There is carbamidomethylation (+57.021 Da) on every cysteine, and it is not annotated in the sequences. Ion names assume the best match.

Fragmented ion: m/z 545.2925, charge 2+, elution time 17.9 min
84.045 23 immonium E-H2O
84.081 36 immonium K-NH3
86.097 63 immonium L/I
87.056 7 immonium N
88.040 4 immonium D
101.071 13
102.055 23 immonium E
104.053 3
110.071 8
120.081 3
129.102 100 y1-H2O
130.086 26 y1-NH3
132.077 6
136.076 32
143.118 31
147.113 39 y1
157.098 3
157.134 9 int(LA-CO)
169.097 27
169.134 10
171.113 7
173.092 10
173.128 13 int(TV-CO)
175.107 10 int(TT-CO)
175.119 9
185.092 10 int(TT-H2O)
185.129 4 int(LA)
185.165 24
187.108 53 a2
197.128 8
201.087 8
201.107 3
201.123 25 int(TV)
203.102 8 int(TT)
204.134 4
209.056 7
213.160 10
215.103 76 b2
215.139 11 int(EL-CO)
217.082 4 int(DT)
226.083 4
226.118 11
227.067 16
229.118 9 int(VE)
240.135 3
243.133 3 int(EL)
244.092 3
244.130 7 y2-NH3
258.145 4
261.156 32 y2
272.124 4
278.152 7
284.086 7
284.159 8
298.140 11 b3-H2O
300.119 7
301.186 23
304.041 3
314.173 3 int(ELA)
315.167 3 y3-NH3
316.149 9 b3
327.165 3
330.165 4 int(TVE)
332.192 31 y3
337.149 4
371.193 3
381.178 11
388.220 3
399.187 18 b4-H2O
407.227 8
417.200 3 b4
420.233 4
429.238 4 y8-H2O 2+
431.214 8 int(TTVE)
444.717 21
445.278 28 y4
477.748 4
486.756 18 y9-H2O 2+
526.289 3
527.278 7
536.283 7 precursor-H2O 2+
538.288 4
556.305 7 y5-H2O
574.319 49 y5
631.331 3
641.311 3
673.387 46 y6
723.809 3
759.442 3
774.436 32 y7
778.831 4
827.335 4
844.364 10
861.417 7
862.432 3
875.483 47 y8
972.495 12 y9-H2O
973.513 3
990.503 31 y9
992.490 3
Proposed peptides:
1) VDTTVELANK, probability 99%
Elemental formula: C46H80N12O18
Theoretical neutral mass: 1088.5714 Da
Precursor error: -0.8 ppm
Cleavages seen: 9 of 9
From protein: Splicing factor 3B subunit 1 (SF3B1, O75533)
Residues: 834-843
Taxon: Homo sapiens
Observed mass: 1088.570 Da
Residues the ladder does not order: none

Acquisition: Origin (species): Homo sapiens. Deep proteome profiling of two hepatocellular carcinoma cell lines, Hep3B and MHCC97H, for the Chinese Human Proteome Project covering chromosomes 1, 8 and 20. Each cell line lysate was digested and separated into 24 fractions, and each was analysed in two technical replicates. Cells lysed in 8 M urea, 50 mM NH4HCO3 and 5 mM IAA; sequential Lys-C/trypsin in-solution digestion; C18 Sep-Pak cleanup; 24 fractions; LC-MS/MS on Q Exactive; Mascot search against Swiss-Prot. The experiment used HCD for fragmentation.